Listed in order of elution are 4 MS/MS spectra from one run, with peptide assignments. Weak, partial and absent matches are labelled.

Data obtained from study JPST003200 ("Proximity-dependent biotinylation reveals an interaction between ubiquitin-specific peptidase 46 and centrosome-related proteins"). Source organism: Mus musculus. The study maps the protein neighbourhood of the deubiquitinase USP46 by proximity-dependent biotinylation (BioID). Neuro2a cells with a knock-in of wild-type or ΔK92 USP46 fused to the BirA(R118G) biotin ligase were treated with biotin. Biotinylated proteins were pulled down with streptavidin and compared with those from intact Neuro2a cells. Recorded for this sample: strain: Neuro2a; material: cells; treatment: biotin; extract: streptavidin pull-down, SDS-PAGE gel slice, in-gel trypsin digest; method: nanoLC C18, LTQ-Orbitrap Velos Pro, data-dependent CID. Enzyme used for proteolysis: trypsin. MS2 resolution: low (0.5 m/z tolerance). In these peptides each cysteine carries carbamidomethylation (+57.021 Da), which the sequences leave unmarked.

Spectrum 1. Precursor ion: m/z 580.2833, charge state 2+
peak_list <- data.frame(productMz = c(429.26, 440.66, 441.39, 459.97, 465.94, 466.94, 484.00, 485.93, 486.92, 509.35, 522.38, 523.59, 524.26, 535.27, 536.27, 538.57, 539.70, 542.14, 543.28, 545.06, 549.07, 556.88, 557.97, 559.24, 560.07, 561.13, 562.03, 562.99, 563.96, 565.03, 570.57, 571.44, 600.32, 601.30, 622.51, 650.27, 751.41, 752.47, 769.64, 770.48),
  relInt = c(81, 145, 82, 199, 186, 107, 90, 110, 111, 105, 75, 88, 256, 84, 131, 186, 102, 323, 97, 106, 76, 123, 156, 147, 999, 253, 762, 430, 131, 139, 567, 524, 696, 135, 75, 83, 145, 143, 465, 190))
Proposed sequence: ETDTLPEQAR (confidence 60%); or anything else (confidence 40%)
Peak identities: 429.26 b4-H2O; 560.07 b5; 561.13 b5 M+1; 600.32 y5; 601.30 y5 M+1

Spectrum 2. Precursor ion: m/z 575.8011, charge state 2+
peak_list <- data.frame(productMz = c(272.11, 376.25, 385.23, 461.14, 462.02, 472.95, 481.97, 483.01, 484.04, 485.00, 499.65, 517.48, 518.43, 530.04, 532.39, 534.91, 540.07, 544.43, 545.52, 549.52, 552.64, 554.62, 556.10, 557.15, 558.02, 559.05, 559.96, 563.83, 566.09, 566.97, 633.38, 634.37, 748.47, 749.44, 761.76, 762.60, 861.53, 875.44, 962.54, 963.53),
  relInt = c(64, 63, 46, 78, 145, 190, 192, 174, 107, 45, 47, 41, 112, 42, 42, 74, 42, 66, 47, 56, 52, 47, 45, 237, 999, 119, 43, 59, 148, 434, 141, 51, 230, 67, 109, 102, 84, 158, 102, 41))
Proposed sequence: STTLDGSLTQK (confidence 99%)
Peak identities: 272.11 b3-H2O; 376.25 y3; 385.23 b4-H2O; 472.95 y9-H2O++; 481.97 y9++; 518.43 b5; 532.39 y10++; 566.97 precursor-H2O++; 633.38 y6; 748.47 y7; 749.44 y7 M+1; 861.53 y8; 962.54 y9; 963.53 y9 M+1

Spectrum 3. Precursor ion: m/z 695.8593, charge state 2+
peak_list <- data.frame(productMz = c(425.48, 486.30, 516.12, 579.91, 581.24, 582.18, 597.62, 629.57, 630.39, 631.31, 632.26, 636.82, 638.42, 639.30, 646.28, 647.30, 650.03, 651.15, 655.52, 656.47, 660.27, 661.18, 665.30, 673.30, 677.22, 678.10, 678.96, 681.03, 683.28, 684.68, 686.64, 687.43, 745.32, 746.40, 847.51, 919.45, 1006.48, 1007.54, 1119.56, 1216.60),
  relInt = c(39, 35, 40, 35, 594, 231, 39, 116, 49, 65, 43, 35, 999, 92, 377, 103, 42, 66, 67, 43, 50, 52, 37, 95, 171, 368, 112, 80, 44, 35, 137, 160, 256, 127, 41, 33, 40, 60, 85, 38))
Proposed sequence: DRLSASDMLQVR (confidence 99%)
Peak identities: 638.42 y11++; 646.28 y5; 647.30 y5 M+1; 686.64 precursor-H2O++; 745.32 b7; 746.40 b7 M+1; 919.45 y8; 1006.48 y9; 1119.56 y10; 1216.60 b11

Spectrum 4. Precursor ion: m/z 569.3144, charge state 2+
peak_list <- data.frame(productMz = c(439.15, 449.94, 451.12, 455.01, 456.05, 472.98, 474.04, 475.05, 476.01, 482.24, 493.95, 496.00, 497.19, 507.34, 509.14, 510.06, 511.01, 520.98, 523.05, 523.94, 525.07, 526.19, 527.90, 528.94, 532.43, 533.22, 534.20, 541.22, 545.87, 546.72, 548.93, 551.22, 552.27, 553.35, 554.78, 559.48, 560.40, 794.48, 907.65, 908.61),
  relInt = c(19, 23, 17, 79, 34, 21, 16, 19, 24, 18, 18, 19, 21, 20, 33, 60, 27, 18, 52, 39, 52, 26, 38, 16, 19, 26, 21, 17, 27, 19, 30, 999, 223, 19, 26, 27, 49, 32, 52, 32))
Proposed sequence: VMLYLLEEK (confidence 90%)
Peak identities: 507.34 b4; 794.48 y6; 907.65 y7; 908.61 y7 M+1